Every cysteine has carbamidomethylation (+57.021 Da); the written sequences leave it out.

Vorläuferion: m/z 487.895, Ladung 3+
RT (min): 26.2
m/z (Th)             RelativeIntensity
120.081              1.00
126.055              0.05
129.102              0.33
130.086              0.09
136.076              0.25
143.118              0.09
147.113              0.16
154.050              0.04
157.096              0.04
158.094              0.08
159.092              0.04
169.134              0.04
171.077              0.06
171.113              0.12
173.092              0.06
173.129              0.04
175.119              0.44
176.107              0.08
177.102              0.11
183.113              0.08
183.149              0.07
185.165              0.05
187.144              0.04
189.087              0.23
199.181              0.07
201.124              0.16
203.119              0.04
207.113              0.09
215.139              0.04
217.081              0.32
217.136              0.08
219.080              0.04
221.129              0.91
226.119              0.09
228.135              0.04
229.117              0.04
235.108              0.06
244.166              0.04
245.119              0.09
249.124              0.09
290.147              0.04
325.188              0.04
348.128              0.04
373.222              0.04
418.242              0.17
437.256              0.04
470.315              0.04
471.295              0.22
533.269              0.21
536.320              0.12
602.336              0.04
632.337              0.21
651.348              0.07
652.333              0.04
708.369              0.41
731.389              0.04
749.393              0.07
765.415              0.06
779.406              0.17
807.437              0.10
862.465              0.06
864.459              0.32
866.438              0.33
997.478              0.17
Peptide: TFSEMSFVDKDR
Certainty: almost certain, 99%
Modifications: none | Formula: C63H96N16O22S | Share of listed intensity explained: 52% | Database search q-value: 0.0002 | Precursor neutral mass: 1460.663 Da | Stretches of unproven order: T1-F2, S3-E4
Identified fragments: 120.081 immonium F | 221.129 a2 | 175.119 y1 | 866.438 y7 | 217.081 internal SE | 189.087 internal SE-CO | 632.337 y5 | 533.269 y4 | 997.478 y8 | 418.242 y3 | 779.406 y6 | 249.124 b2 | 207.113 internal FS-CO | 158.094 y1-NH3 | 235.108 internal FS | 219.080 internal MS | 290.147 y2

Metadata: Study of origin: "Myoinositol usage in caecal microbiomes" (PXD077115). Sample: Gallus gallus. Sample conditions: material: enrichment culture cell pellet from caecal digesta; treatment: 13C-labelled myo-inositol, 1 mM; dose: 1 mM; time: 8 hour incubation; medium: anaerobic minimal medium, 39 °C. Digestion enzyme: trypsin. Acquired on Q Exactive HF with HCD.